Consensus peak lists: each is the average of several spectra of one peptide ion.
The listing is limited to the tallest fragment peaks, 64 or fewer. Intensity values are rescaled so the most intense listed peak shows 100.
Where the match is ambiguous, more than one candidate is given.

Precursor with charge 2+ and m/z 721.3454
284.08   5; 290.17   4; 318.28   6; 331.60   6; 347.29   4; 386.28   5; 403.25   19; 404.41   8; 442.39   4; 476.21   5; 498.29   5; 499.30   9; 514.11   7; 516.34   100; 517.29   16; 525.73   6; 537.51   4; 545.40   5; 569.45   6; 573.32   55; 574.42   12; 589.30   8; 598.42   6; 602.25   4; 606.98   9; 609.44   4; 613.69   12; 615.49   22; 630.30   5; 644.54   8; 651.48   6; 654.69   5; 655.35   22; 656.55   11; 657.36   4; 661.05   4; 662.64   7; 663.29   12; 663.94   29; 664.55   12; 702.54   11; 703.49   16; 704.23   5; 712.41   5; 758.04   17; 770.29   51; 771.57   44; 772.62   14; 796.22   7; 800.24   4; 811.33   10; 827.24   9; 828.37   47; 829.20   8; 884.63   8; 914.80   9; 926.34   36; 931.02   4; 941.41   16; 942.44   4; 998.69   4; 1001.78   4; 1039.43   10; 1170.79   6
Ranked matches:
#1 (+42.01)-S(+79.97)SFNLVGVINNR | possible
#2 (+42.01)-SS(+79.97)FNLVGVINNR | unlikely
Interpreted peaks, assuming the first:
  516.34 y4
  573.32 b5-H3PO4 or y10 2+
  770.29 b6
  828.37 b8-H3PO4
  771.57 y7
  926.34 b8
  615.49 y5
  655.35 y6-NH3
  403.25 y3
  517.29 y4 M+1
  941.41 b9-H3PO4
  772.62 y7 M+1
  656.55 y6-NH3 M+1
  1039.43 b9
  499.30 y4-NH3
  827.24 b7
  829.20 b8-H3PO4 M+1
  884.63 y8
  598.42 y5-NH3
  712.41 precursor-H2O 2+
  498.29 y4-H2O
  998.69 y9
  942.44 b9-H3PO4 M+1

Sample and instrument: Sample: Plasmodium falciparum. Fragmentation | CID. Fragments were measured at unit resolution, so match them within 0.5 m/z.